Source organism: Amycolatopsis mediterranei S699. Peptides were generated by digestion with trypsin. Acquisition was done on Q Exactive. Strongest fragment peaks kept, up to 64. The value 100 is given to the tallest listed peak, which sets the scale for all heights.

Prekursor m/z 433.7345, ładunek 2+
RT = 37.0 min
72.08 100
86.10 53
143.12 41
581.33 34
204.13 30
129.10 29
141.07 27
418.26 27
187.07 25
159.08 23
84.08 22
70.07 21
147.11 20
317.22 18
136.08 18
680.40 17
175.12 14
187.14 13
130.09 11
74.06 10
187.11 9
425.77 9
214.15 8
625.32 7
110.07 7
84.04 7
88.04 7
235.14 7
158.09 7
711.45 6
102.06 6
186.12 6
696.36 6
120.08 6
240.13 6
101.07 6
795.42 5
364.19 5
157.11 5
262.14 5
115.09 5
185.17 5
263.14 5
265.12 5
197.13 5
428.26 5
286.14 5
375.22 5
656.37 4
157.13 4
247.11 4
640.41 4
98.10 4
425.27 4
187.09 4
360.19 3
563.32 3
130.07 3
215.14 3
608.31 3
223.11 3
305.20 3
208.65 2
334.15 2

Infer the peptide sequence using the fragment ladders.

At charge 2+, a precursor m/z of 433.7345 gives a neutral mass of 865.454 Da.

The y ions, taken from the C-terminus, build up from water plus a proton (19.018):
y1 147.11: +128.09 = K
y2 204.13: +57.02 = G
y3 317.22: +113.09 = L/I
y4 418.26: +101.04 = T
y5 581.33: +163.07 = Y
y6 680.40: +99.07 = V
y7 795.42: +115.02 = D
Between the last y ion and the whole peptide (MH+): 71.04 = A

b series read N-terminus first; origin at a proton (1.007):
b(n) 187.07: +186.06 = a gap that fits W, or A + D, or E + G (order open)
b(n) 286.14: +99.07 = V

Calculated mass 865.455 Da; matched peptide ADVYTLGK. Caveat: nothing in these steps tells L from I.

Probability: 99%
Interpreted peaks: 147.11 y1, 204.13 y2, 317.22 y3, 418.26 y4, 581.33 y5, 680.40 y6, 795.42 y7, 187.07 b2, 286.14 b3, 129.10 y1-18, 130.09 y1-17, 186.12 y2-18, 187.11 y2-17, 563.32 y5-18, 159.08 a2, 187.14 internal TL-28, 197.13 internal TL-18, 215.14 internal TL, 235.14 internal VY-28, 247.11 internal YT-18, 263.14 internal VY, 265.12 internal YT, 364.19 internal VYT, 72.08 imm V, 74.06 imm T, 84.08 imm K-17, 86.10 imm L/I, 88.04 imm D, 136.08 imm Y